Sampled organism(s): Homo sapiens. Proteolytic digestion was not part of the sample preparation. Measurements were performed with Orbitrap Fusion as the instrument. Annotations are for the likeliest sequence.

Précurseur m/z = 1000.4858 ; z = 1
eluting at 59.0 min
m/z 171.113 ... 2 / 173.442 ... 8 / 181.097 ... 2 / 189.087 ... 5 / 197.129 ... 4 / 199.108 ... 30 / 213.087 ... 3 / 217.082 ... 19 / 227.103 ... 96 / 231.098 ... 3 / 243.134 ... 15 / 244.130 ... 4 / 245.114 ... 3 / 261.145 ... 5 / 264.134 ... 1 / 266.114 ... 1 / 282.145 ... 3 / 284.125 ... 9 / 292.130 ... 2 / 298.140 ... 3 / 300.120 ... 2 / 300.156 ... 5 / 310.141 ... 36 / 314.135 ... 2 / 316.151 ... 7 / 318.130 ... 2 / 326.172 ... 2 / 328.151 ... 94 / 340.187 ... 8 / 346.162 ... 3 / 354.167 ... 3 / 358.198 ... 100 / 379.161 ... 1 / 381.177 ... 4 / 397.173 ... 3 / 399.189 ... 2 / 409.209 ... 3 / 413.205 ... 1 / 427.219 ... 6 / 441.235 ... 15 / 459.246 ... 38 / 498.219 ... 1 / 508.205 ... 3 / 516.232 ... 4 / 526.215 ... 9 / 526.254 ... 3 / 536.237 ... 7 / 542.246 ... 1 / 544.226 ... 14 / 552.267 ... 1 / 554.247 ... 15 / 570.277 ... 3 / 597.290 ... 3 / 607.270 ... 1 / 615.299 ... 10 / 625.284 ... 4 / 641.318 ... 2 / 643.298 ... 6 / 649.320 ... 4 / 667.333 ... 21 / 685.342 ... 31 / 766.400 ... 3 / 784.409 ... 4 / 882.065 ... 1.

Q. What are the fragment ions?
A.
y2 +EI	261.15
y3 +P	358.20
y4 +T	459.25
y6 +PE	685.34
y7 +V	784.41
b2 +SE	217.08
b3 +V	316.15
b4 +P	413.21
b5 +E	542.25
b6 +T	643.30
y2-H2O	243.13
y3-H2O	340.19
y4-H2O	441.24
y5-H2O	570.28
y6-H2O	667.33
y7-H2O	766.40
b6-H2O	625.28
a2	189.09
a6	615.30
internal PET-H2O	310.14
internal EVP	326.17
internal PET	328.15
internal VPET	427.22
internal PETPE	554.25

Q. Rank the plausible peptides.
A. SEVPETPEI
Match confidence: secure, 99%
Alternatives: none close

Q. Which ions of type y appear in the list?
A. y2, y3, y4, y6 and y7.